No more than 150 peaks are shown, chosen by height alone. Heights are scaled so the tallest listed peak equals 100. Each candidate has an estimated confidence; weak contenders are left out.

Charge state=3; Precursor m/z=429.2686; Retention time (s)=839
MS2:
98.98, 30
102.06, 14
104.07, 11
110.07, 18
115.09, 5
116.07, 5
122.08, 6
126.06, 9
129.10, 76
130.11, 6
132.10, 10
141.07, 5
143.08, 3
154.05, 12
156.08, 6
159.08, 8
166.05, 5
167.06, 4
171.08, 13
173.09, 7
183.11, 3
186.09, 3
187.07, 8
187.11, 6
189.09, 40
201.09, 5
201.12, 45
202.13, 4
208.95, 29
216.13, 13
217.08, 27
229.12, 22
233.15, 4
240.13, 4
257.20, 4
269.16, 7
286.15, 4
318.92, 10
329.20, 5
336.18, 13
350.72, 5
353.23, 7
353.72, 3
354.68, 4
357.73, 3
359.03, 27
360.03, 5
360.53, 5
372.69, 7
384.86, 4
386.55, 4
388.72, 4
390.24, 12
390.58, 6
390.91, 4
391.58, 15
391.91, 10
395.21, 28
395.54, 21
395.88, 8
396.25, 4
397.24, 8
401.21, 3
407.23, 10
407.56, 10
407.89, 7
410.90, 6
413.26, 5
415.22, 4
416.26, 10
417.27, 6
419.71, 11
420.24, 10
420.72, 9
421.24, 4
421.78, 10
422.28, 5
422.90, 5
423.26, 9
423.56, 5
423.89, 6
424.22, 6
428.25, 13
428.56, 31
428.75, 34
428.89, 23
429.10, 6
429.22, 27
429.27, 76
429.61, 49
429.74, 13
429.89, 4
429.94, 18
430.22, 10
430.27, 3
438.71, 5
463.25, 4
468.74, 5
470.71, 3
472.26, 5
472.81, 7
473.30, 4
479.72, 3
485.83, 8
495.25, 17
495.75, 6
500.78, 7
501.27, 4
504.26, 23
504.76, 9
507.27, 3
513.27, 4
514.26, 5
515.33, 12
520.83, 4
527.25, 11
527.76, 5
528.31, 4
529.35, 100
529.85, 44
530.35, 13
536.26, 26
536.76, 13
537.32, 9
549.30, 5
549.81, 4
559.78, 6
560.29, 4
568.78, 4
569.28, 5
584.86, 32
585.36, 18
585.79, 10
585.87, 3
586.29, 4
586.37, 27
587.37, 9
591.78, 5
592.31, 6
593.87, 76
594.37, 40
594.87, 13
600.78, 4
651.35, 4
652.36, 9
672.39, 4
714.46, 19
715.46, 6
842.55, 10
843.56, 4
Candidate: VESKKKAVQRL
Reliability: 0.99
Formula: C56H104N18O16 | Error: -2.9 ppm | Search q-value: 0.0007 | Species: Homo sapiens | Precursor neutral mass: 1284.784 Da | Residues the ladder does not order: Q9-R10
Peak labels:
102.06 Imm-E
132.10 y1
201.12 a2
202.13 a2 M+1
229.12 b2
350.72 b6^2
353.23 y9^3
357.73 y6^2
396.25 y10^3
413.26 y7-NH3^2
416.26 y3
421.78 y7^2
422.28 y7^2 M+1
423.26 precursor-H2O^3
429.27 precursor^3
429.61 precursor^3 M+1
429.94 precursor^3 M+2
430.27 precursor^3 M+3
485.83 y8^2
515.33 y4
520.83 y9-NH3^2
529.35 y9^2
529.85 y9^2 M+1
530.35 y9^2 M+2
584.86 y10-H2O^2
585.36 y10-H2O^2 M+1
585.87 y10-H2O^2 M+2
586.37 y5
587.37 y5 M+1
593.87 y10^2
594.37 y10^2 M+1
594.87 y10^2 M+2
714.46 y6
715.46 y6 M+1
842.55 y7
843.56 y7 M+1

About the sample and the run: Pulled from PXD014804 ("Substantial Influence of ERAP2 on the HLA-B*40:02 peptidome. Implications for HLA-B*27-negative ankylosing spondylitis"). Taxon: Homo sapiens. Sample conditions: strain: HMy2.C1R transfected with HLA-B*40:02; material: B lymphoblastoid cells; extract: HLA class I-bound peptides (W6/32 immunoaffinity, acid elution). These are peptides measured without any protease digest. Which instrument and fragmentation? Q Exactive and HCD.